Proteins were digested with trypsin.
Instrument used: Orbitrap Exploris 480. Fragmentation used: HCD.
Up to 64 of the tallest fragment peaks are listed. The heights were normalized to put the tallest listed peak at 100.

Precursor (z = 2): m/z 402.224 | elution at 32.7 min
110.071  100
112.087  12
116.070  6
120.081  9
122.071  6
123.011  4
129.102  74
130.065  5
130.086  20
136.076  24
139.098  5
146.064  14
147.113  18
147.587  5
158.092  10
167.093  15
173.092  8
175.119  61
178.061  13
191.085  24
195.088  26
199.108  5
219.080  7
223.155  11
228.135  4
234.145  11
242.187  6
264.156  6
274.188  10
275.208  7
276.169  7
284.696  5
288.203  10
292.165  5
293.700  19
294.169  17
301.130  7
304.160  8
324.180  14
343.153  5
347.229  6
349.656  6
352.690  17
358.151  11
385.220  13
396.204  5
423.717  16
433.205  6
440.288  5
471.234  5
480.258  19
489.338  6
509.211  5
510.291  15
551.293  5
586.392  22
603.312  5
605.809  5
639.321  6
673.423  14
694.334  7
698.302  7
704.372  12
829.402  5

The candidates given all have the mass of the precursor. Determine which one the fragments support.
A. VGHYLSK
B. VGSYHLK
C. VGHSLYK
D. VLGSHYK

Candidate A, VGHYLSK.

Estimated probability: 0.99
Fragment ions: Imm-H at 110.07; a2 at 129.10; Imm-Y at 136.08; y1-NH3 at 130.09; y1 at 147.11; y6²⁺ at 352.69; y4 at 510.29; y5²⁺ at 324.18; y6 at 704.37; internal-GHY at 358.15; y2 at 234.15; b6-H2O at 639.32; y3 at 347.23; internal-GHYL at 471.23